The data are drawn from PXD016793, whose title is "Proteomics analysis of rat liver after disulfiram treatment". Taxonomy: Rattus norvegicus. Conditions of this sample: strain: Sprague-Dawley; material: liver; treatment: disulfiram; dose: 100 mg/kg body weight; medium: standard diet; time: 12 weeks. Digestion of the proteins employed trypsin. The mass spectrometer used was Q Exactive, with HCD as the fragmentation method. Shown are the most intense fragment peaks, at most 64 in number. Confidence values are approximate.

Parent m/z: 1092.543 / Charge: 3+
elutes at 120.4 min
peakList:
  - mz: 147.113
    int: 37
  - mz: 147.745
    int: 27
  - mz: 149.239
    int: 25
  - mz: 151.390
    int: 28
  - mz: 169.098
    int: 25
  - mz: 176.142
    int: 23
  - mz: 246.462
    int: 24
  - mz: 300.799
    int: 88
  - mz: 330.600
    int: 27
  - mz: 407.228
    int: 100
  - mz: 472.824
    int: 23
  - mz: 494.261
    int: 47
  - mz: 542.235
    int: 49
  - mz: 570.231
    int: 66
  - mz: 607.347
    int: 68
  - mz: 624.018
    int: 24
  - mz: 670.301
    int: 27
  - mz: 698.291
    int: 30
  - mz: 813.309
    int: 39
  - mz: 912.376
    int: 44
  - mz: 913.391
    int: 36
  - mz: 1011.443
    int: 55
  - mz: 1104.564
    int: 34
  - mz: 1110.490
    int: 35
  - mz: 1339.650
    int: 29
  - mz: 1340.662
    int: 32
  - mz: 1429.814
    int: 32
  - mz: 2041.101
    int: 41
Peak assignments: y1+ = 147.113, y3+ = 407.228, y4+ = 494.261, y5+ = 607.347, b5+ = 570.231, b6+ = 698.291, b7+ = 813.309, b8+ = 912.376, b9+ = 1011.443, a5+ = 542.235
Sequence: [-17.0265]-QYTGHQDVVVLDHAYHGHLSSLIDISPYK, highly likely
PTMs: cyclisation to pyroglutamate on the N-terminus; Calculated mass: 3274.6047 Da; Intensity explained: 48%; Neutral mass: 3274.607 Da; Order not fixed by the main ion series: Q1-H5, V10-D24, P27-Y28